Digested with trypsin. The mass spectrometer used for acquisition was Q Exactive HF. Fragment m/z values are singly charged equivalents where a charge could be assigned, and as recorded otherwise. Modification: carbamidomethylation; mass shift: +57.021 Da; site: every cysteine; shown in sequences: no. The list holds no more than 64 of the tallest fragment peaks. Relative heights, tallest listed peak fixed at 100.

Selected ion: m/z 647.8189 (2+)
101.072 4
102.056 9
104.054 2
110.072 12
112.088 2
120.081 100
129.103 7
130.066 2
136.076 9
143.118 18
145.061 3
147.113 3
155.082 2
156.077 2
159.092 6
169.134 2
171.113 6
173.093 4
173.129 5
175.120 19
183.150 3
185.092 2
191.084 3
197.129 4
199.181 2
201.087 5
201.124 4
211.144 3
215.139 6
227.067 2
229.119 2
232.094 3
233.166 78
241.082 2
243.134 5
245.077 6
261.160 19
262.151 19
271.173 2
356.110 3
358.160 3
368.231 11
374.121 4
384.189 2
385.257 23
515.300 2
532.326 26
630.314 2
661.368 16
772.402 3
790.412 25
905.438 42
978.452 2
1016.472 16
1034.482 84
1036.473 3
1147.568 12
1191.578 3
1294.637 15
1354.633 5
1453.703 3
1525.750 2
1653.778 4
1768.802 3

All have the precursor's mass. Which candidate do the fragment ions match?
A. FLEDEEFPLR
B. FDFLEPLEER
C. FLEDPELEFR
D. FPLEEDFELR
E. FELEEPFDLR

The answer is FLEDEEFPLR, option A.

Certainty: 99%
What each peak is: 102.056 [imm E] | 112.088 [imm R-NH3] | 120.081 [imm F] | 175.120 [y1] | 183.150 [int PL-CO] | 211.144 [int PL] | 215.139 [int LE-CO] | 227.067 [int ED-H2O] | 233.166 [a2] | 243.134 [int LE] | 245.077 [int ED] | 261.160 [b2] | 356.110 [int EDE-H2O] | 358.160 [int LED] | 368.231 [y3-NH3] | 374.121 [int EDE] | 385.257 [y3] | 515.300 [y4-NH3] | 532.326 [y4] | 661.368 [y5] | 772.402 [y6-H2O] | 790.412 [y6] | 905.438 [y7] | 1016.472 [y8-H2O] | 1034.482 [y8] | 1147.568 [y9] | 1294.637 [precursor]